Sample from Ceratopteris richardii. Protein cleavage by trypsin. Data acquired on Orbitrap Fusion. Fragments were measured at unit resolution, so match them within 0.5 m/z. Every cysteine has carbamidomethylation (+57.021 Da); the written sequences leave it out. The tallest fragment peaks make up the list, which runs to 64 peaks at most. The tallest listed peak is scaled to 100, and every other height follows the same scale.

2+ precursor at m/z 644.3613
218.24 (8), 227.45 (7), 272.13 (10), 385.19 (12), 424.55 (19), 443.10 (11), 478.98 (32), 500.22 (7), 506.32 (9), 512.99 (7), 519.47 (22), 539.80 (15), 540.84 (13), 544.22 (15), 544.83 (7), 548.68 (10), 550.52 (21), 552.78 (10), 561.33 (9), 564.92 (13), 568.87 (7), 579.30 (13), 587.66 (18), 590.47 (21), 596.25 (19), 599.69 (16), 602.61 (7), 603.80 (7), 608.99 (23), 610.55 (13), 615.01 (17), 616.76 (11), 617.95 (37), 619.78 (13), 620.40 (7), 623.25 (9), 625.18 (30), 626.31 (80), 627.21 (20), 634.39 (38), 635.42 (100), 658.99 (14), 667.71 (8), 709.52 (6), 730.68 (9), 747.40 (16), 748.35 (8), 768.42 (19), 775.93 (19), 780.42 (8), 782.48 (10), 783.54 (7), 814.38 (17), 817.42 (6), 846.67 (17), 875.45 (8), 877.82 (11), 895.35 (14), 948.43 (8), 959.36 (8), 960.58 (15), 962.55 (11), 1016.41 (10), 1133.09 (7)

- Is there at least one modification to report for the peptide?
  None.

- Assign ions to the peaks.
  634.39 y5; 635.42 p-18^2+; 747.40 y6; 748.35 y6 iso1; 846.67 y7

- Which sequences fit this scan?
  SLQLVLEETQK
Confidence: 99%